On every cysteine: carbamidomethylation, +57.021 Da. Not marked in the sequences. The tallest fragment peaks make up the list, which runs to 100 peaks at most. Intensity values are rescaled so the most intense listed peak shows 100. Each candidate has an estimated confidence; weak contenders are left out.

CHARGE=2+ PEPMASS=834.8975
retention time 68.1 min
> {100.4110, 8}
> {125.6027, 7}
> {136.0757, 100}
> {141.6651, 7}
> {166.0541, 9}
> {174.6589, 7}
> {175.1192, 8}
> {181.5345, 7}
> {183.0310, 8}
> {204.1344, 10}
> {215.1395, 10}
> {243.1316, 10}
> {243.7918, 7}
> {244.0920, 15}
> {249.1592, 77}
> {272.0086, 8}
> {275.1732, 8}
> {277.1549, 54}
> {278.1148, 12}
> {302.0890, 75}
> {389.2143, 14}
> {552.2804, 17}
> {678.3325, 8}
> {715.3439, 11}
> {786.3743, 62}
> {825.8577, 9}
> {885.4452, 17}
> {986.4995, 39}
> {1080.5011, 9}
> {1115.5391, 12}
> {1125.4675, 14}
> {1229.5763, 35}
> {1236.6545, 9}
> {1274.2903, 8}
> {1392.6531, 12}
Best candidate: LYYNETVAYYNAGK
How sure: 0.99
Elemental formula: C78H109N17O24; Error: -1.6 ppm; Bond coverage: 11 of 13; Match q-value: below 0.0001; Protein match: Lipoprotein (BSQ49_02450, A0A3Q8C8S1); Location: 140-153; Taxon: Liquorilactobacillus hordei; Order not fixed by the main ion series: L1-Y2, G13-K14
Fragment matches: y2 204.1344, y3 275.1732, y4 389.2143, y5 552.2804, y6 715.3439, y7 786.3743, y8 885.4452, y9 986.4995, y10 1115.5391, y11 1229.5763, y12 1392.6531, b2 277.1549, a2 249.1592, int. NE 244.0920, int. YN 278.1148, immonium Y 136.0757

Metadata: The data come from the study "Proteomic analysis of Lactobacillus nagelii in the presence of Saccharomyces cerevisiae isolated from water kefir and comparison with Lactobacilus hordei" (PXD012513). The sample: organism: Liquorilactobacillus hordei; strain: TMW 1.1822; material: whole culture cells; treatment: none (single culture); time: 10 hour; medium: water kefir medium. Protease used: trypsin. How were the spectra acquired? On Q Exactive HF, using HCD.